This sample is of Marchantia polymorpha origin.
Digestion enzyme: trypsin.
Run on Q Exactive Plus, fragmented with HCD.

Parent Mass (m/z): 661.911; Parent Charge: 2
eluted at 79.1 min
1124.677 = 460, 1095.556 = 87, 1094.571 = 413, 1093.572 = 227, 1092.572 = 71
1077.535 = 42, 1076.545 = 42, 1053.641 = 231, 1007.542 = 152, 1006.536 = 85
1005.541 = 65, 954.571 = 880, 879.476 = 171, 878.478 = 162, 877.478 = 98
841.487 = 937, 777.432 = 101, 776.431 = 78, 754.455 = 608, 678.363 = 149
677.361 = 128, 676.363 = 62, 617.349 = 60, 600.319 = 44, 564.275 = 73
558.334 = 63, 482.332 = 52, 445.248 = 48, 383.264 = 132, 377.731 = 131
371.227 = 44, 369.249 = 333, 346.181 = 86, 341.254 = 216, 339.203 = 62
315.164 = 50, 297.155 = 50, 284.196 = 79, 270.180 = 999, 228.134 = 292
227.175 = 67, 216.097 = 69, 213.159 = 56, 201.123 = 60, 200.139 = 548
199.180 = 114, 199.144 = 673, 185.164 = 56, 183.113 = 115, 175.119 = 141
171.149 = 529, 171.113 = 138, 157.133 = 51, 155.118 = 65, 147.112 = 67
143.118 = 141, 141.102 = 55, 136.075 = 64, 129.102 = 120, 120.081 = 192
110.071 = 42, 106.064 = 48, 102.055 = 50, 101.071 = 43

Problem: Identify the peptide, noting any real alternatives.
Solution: VVAVISPVLVGNR (99%)

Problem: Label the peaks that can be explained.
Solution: 270.180 -> b3 | 841.487 -> y8 | 954.571 -> y9 | 199.144 -> b2 | 754.455 -> y7 | 171.149 -> a2 | 1124.677 -> y11 | 369.249 -> b4 | 1053.641 -> y10 | 341.254 -> a4 | 175.119 -> y1 | 143.118 -> internal-VA-CO | 171.113 -> internal-VA | 383.264 -> internal-VAVI | 377.731 -> y7²⁺ | 183.113 -> internal-IS-H2O | 346.181 -> y3 | 284.196 -> internal-AVI | 558.334 -> y5 | 201.123 -> internal-IS | 213.159 -> internal-VI | 185.164 -> internal-VI-CO | 482.332 -> b5 | 445.248 -> y4 | 371.227 -> internal-AVIS

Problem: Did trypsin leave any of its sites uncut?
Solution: No site was missed.